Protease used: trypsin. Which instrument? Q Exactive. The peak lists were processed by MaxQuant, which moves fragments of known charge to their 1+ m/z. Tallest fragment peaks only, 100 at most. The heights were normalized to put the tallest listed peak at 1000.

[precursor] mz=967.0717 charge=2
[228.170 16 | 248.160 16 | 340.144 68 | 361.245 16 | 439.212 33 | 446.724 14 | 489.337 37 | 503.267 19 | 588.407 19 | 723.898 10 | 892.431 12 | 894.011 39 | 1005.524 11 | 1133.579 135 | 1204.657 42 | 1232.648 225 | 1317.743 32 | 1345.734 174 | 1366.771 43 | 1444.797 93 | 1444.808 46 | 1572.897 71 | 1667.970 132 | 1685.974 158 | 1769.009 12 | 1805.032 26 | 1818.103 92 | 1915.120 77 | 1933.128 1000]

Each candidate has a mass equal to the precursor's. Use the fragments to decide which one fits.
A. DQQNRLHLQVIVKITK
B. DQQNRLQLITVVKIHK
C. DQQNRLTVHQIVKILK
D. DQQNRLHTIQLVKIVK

A
The b and y ions that match come to 15 for A, 2 for B, 2 for C and 4 for D.

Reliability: 99%
Peak labels: precursor 1933.128, b10 1232.648, b11 1345.734, b14 1685.974, b9 1133.579, b14-18 1667.970, b12 1444.797, y15 1818.103, b13 1572.897, a10 1204.657, b15^2 894.011, y4 489.337, a11 1317.743, y5 588.407, b8^2 503.267, y3 361.245, internal VK 228.170, y2 248.160, b15-18 1769.009, b7 892.431, b8 1005.524